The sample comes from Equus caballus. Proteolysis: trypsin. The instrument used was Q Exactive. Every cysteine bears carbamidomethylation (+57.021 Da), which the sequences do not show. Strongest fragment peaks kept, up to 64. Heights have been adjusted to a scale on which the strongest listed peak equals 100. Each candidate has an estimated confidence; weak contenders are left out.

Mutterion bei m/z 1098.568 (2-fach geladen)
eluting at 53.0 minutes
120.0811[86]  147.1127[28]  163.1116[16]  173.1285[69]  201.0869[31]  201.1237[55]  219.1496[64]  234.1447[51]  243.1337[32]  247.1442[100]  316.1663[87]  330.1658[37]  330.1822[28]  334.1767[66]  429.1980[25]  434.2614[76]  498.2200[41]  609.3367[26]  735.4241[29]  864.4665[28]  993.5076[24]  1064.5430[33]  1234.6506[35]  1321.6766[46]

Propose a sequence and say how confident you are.
VFSLEADLSGIAEETSLTVSK, 99%

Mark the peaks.
247.1442 is b2; 316.1663 is b3-H2O; 120.0811 is imm(F); 434.2614 is y4; 173.1285 is internal SL-CO; 334.1767 is b3; 219.1496 is a2; 201.1237 is internal SL; 234.1447 is y2; 1321.6766 is y13; 330.1658 is internal SLE; 1234.6506 is y12; 1064.5430 is y10; 243.1337 is internal LE; 201.0869 is internal EA; 735.4241 is y7; 864.4665 is y8; 147.1127 is y1; 429.1980 is internal LEAD; 993.5076 is y9

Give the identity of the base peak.
For m/z 247.1442, the assignment is b2: the first 2 residues (VF), charge 1+.

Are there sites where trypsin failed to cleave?
Missed cleavages: none.

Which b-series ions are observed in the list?
b2 and b3.